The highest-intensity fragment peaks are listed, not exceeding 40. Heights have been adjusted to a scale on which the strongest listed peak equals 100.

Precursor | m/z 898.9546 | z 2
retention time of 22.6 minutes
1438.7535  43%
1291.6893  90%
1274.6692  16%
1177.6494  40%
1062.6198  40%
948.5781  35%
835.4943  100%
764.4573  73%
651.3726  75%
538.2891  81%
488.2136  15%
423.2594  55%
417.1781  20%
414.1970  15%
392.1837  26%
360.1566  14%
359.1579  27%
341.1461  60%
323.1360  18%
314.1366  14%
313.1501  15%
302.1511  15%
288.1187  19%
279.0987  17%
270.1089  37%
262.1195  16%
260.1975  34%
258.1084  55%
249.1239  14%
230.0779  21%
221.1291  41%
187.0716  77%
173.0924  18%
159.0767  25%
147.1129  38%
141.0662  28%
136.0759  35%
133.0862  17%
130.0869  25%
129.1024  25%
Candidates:
1. ADATFNDNLALLDYLK: 99%
Modifications: none
Formula: C81H125N19O27
Theoretical neutral mass: 1795.8992 Da
Intensity explained: 90%
Precursor neutral mass: 1795.895 Da
Residues the ladder does not order: A1-D2
Fragment matches: 147.1129 (y1), 260.1975 (y2), 423.2594 (y3), 538.2891 (y4), 651.3726 (y5), 764.4573 (y6), 835.4943 (y7), 948.5781 (y8), 1062.6198 (y9), 1177.6494 (y10), 1291.6893 (y11), 1438.7535 (y12), 187.0716 (b2), 258.1084 (b3), 359.1579 (b4), 129.1024 (y1-H2O), 130.0869 (y1-NH3), 1274.6692 (y11-NH3), 341.1461 (b4-H2O), 488.2136 (b5-H2O), 159.0767 (a2), 173.0924 (internal AT), 221.1291 (internal TF-CO), 230.0779 (internal ND), 249.1239 (internal TF), 262.1195 (internal FN), 270.1089 (internal DAT-H2O), 279.0987 (internal DY), 288.1187 (internal DAT), 392.1837 (internal LDY), 414.1970 (internal DNLA), 136.0759 (imm(Y))

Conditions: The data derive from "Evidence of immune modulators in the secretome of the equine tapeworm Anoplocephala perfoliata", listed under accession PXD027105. Sample conditions: organism: Anoplocephala perfoliata; material: excretory-secretory products (culture supernatant of adult worms); medium: supplemented DMEM; time: 5 h in vitro maintenance. Enzymatic digestion was performed using trypsin. Run on Q Exactive HF.